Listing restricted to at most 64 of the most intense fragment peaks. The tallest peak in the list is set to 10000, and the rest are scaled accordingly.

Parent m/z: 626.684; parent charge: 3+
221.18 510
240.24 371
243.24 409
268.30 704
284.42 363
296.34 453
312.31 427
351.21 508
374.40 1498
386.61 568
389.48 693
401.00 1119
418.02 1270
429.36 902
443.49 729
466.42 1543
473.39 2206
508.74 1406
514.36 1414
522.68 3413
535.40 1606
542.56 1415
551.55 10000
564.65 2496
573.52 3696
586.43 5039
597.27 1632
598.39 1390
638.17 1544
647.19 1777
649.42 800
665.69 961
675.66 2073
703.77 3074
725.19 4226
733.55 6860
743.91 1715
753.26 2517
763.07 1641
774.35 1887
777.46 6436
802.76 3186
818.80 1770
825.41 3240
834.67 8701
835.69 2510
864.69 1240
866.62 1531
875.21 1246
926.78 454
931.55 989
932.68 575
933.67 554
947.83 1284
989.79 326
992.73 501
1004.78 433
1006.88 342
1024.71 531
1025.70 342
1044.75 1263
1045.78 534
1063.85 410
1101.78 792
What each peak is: [(551.55, "y(10)++"), (834.67, "y(7)+"), (733.55, "y(6)+"), (777.46, "b(6)+"), (586.43, "y(5)+"), (573.52, "b(10)++"), (522.68, "b(9)++"), (802.76, "b(14)++"), (703.77, "b(12)++"), (753.26, "b(13)++"), (835.69, "y(7)+ 13C"), (473.39, "y(4)+"), (647.19, "b(11)++"), (818.80, "y(14)++"), (466.42, "b(8)++"), (866.62, "b(15)++"), (374.40, "y(3)+"), (542.56, "y(10)-H2O++"), (418.02, "y(7)++"), (1044.75, "b(9)+"), (931.55, "b(8)+"), (649.42, "b(5)+"), (1101.78, "y(10)+"), (389.48, "b(6)++"), (932.68, "b(8)+ 13C"), (1045.78, "b(9)+ 13C"), (1004.78, "y(9)+"), (243.24, "b(2)+")]
Leading candidate: LEKDYQPGITFIVVQK
Match confidence: 0.99
Runners-up: none found
Chemical formula: C88H140N20O25
Matched intensity: 65%
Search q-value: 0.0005
Protein match: Protein argonaute-2 (AGO2, Q9UKV8)
Position in protein: 694-709
Taxon: Homo sapiens
Precursor neutral mass: 1877.030 Da
Order taken from the database: L1-E2, K3-Y5

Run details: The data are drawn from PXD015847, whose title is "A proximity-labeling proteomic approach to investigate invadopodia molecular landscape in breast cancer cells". The sample is from Homo sapiens. Sample details: strain: MDA-MB-231; material: cells; extract: avidin pulldown of biotinylated proteins. Digestion of the proteins employed trypsin. Spectrometer: LTQ Orbitrap Velos. MS2 resolution: low (0.5 m/z tolerance).